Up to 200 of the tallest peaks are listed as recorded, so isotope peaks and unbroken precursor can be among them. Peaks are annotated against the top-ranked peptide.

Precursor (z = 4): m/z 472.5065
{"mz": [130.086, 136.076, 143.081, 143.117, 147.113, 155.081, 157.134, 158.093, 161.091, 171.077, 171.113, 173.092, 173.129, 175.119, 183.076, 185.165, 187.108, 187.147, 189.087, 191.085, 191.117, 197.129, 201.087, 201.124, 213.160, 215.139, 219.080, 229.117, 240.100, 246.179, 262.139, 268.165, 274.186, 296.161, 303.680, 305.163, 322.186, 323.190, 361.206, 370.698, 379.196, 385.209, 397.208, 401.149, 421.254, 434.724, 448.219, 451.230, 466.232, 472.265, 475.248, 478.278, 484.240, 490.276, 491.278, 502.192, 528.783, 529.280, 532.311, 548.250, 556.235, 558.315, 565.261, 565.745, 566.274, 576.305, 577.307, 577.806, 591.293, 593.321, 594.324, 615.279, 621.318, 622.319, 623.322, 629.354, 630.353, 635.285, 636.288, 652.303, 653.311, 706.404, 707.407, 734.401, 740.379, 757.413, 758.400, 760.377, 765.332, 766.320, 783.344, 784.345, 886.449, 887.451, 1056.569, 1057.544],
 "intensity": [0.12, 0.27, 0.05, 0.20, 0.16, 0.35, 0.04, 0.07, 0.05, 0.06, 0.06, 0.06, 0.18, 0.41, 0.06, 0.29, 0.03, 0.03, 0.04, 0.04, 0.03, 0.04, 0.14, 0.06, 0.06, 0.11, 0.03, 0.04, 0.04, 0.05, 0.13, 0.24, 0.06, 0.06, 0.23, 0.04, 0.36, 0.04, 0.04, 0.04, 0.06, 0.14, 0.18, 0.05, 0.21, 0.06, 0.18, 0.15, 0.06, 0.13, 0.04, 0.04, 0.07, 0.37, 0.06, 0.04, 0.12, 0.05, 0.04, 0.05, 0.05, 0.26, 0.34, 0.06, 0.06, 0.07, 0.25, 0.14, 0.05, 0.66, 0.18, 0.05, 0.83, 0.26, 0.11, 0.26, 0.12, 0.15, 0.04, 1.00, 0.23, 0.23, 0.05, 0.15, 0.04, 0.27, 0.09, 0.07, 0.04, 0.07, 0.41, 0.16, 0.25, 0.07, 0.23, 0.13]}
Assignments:
| m/z | ion |
|---|---|
| 158.09 | y1-NH3 |
| 175.12 | y1 |
| 268.17 | int IPG |
| 274.19 | y2 |
| 296.16 | y7^3 |
| 370.70 | y6-NH3^2 |
| 385.21 | y10^3 |
| 397.21 | int PGLE |
| 421.25 | y3 |
| 434.72 | y7-H2O^2 |
| 490.28 | b4 |
| 491.28 | b4 13C |
| 528.78 | y9^2 |
| 529.28 | y9^2 13C |
| 558.32 | y4 |
| 577.31 | y10^2 |
| 577.81 | y10^2 13C |
| 593.32 | a5 |
| 594.32 | a5 13C |
| 621.32 | b5 |
| 622.32 | b5 13C |
| 623.32 | b5 13C2 |
| 629.35 | y5 |
| 630.35 | y5 13C |
| 706.40 | a6 |
| 707.41 | a6 13C |
| 734.40 | b6 |
| 740.38 | y6-NH3 |
| 757.41 | y6 |
| 886.45 | y7 |
| 887.45 | y7 13C |
| 1056.57 | y9 |
Candidates:
1) RVFSMIPGLEQAHFVR, 99%
Modifications: none; Molecular formula: C86H135N25O21S; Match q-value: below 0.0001; Protein match: Methylenetetrahydrofolate--tRNA-(uracil-5-)-methyltransferase TrmFO (trmFO, P05428); Position in protein: 300-315; Order not shown by the fragments: R1-S4, G8-L9

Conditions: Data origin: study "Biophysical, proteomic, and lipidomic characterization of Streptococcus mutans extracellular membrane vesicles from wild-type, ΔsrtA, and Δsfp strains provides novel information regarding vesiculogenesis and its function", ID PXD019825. The material is from Streptococcus mutans serotype C. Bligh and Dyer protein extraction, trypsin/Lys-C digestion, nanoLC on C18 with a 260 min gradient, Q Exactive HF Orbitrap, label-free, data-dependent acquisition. Conditions of this sample: material: cytoplasmic membrane; medium: Terleckyj defined medium; genotype: wild type. The proteins underwent trypsin digestion. Mass spectrometer used: Q Exactive HF.